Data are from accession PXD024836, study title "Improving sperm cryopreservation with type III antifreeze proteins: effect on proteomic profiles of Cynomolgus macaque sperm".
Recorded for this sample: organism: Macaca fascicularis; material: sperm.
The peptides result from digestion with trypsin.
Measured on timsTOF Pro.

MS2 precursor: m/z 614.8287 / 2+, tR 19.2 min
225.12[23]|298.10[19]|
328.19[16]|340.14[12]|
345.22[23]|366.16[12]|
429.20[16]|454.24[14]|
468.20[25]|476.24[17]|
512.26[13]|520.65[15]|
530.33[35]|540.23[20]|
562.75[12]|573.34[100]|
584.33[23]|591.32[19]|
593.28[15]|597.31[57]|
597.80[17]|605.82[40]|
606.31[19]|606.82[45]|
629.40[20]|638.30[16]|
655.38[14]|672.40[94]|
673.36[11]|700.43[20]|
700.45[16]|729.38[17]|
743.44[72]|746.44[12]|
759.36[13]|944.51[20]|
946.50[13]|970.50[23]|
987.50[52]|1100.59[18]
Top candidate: QLDEAVGK(carb)VAR (90%)
Modified residues: carbamylation on K8; Chemical formula: C51H89N17O18; Bonds covered: 6 of 10; Neutral mass: 1227.643 Da
Peak assignments: b_2-NH3+ at 225.12; y_3-NH3+ at 328.19; b_3-NH3+ at 340.14; y_3+ at 345.22; b_4-H2O+ at 468.20; b_5-NH3+ at 540.23; y_5+ at 573.34; prec-H2O++ at 605.82; prec-NH3++ at 606.31; b_6-H2O+ at 638.30; y_6-NH3+ at 655.38; y_6+ at 672.40; y_7+ at 743.44; y_9+ at 987.50; y_10+ at 1100.59